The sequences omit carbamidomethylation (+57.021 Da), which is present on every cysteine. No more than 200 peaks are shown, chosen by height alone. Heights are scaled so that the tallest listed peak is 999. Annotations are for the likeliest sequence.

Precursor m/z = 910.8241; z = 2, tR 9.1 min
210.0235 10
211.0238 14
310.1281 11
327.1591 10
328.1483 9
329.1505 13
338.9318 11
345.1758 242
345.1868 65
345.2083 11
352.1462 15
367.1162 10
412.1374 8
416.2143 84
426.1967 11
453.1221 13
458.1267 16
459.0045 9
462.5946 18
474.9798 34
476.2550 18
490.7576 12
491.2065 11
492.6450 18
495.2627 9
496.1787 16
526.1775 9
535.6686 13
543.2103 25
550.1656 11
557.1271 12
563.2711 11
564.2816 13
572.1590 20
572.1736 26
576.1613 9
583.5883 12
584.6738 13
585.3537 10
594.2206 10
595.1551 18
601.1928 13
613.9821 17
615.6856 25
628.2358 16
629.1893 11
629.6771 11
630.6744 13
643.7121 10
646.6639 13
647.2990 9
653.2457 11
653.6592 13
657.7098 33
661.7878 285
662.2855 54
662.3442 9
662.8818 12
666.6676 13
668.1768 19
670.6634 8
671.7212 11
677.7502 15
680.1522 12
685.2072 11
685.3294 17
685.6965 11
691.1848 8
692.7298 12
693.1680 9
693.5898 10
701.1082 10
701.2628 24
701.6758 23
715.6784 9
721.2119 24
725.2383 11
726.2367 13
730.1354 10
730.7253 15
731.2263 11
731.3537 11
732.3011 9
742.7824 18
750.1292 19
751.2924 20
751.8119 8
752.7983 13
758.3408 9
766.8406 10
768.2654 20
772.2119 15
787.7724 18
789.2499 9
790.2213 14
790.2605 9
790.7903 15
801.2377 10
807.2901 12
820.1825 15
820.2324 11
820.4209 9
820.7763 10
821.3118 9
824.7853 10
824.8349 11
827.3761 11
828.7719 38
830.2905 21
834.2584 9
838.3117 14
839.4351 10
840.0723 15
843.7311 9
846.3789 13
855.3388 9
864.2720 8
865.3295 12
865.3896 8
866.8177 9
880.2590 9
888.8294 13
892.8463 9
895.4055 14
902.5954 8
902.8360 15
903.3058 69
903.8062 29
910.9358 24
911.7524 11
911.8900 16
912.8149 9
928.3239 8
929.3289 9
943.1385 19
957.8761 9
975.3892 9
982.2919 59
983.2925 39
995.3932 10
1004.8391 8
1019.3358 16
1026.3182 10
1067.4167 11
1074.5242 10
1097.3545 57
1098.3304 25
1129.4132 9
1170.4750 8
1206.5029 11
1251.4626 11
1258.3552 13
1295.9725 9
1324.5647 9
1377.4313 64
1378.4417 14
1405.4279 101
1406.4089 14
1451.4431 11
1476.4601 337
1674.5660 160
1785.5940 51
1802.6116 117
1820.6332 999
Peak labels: 345.1758 = y3 | 416.2143 = y4 | 975.3892 = y8 | 458.1267 = b3 | 572.1736 = b4 | 629.1893 = b5 | 1098.3304 = b9 | 1258.3552 = b10 | 629.6771 = b10^2+ | 1405.4279 = b11 | 1476.4601 = b12 | 1674.5660 = b14 | 328.1483 = y3-NH3 | 821.3118 = y7-NH3 | 828.7719 = b14-H2O^2+ | 601.1928 = a5 | 1377.4313 = a11 | 1820.6332 = p | 412.1374 = int(CHN) | 1378.4417 = a11 isotope
Candidate sequences:
1. CCHNGCGHDCFAPTQ [0.99]
PTMs: only the fixed ones | Chemical formula: C70H101N25O25S4 | Explained intensity: 46% | Cleavages seen: 9 of 14

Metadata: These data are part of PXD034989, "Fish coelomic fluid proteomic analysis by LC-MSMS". The sample was digested using trypsin. Spectra from timsTOF Pro.